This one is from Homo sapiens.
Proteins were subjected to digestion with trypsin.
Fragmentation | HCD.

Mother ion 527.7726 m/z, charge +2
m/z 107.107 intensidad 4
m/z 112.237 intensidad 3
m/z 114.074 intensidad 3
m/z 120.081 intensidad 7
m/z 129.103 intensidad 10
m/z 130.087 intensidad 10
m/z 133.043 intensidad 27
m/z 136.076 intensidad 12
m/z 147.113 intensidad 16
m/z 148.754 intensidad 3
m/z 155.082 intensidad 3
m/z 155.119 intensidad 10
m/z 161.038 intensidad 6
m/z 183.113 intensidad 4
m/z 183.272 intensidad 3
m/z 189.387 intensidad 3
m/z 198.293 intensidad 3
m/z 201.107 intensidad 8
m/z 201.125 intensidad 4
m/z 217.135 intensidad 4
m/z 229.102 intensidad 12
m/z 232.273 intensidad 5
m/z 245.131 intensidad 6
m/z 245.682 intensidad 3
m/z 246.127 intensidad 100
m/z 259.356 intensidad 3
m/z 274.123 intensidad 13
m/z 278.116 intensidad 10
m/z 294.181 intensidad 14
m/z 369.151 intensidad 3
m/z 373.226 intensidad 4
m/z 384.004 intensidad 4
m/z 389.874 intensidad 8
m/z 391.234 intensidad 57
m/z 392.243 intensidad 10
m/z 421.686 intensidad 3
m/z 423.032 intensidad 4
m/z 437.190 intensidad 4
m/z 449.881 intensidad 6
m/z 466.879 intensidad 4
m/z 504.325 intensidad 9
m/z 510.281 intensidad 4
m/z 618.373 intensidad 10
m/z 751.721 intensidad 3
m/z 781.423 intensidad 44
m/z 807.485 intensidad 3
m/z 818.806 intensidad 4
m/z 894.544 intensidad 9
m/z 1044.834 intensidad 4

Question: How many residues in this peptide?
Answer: It contains 8 residues.

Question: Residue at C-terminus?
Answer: Lysine [K].

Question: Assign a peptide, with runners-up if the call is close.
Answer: C[Carbamidomethyl]LYNLPFK
Est. probability: 0.99
Not ruled out: -

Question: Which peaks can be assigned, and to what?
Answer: 120.081 [immonium F]; 129.103 [y1-H2O]; 130.087 [y1-NH3]; 133.043 [a1]; 136.076 [immonium Y]; 147.113 [y1]; 246.127 [a2]; 274.123 [b2]; 278.116 [internal YN]; 294.181 [y2]; 373.226 [y3-H2O]; 391.234 [y3]; 437.190 [b3]; 504.325 [y4]; 618.373 [y5]; 781.423 [y6]

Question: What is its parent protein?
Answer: Stabilin-2 (STAB2, Q8WWQ8), residues 1924 to 1931.